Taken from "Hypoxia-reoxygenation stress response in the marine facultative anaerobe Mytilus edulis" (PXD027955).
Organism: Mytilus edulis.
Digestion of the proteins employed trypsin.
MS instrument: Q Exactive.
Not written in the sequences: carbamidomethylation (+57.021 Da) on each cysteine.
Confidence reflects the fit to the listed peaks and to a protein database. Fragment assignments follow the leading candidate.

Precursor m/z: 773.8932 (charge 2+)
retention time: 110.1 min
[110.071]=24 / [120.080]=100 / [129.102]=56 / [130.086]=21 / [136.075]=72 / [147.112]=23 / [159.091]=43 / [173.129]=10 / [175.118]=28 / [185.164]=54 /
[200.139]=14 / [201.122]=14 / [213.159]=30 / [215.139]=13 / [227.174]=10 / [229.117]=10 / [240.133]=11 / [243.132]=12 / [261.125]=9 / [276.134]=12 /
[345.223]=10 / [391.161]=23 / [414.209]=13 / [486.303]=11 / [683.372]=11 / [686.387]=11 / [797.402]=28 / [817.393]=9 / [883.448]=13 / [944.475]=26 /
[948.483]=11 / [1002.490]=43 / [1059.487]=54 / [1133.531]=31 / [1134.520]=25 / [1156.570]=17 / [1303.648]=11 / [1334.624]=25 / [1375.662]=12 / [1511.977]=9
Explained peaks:
147.112	y1 +K
797.402	y7
944.475	y8 +F
1334.624	y11 +FQD
213.159	b2 +IV
129.102	y1-H2O
130.086	y1-NH3
185.164	a2
215.139	int. LT
243.132	int. EL
276.134	int. FQ
391.161	int. FQD
120.080	imm(F)
136.075	imm(Y)
Peptide call: IVFQDFGSYELTK
ID confidence: fairly confident, 90%
Mods: none | Calculated monoisotopic mass: 1545.7715 Da | Precursor mass error: +0.2 ppm | Share of listed intensity explained: 52% | Bonds covered: 4 of 12 | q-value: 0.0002 | Protein: Uncharacterized protein (MEDL_10855, A0A8S3QMZ4) | Position in protein: 326-338 | Measured neutral mass: 1545.772 Da